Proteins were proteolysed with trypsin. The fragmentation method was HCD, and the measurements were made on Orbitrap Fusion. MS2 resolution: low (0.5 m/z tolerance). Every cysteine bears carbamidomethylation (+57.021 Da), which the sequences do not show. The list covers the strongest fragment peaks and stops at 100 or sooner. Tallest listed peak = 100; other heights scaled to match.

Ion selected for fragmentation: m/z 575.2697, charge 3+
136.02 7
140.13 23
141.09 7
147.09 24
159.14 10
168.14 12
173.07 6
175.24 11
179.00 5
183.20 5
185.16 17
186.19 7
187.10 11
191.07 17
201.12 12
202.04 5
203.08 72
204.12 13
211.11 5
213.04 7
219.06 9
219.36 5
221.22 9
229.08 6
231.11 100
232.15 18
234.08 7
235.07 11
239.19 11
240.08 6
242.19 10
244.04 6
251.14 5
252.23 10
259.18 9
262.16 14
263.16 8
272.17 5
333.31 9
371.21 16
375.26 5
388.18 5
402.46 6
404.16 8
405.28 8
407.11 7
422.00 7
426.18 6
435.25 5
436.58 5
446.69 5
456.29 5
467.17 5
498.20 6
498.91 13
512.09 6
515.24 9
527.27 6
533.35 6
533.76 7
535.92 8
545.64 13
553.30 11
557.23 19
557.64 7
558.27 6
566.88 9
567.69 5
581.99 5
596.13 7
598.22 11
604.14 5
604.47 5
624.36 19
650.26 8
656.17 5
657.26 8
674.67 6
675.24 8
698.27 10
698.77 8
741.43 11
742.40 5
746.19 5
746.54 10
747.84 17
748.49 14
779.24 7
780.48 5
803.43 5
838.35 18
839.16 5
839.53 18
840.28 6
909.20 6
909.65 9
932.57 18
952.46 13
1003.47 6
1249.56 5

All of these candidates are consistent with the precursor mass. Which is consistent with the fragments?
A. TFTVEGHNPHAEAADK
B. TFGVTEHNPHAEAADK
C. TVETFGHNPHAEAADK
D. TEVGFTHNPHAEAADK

Option D. The matched b and y ions number 13 for A, 14 for B, 15 for C and 17 for D.

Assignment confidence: 99%
Annotation: 147.09 -> y1, 203.08 -> a2, 231.11 -> b2, 262.16 -> y2, 333.31 -> y3, 371.21 -> y7++, 404.16 -> y4, 498.91 -> y14+++, 515.24 -> y5-H2O, 533.35 -> y5, 545.64 -> y10++, 698.27 -> y13++, 741.43 -> y7, 742.40 -> y7 iso1, 747.84 -> y14++, 838.35 -> y8, 839.16 -> y8 iso1, 952.46 -> y9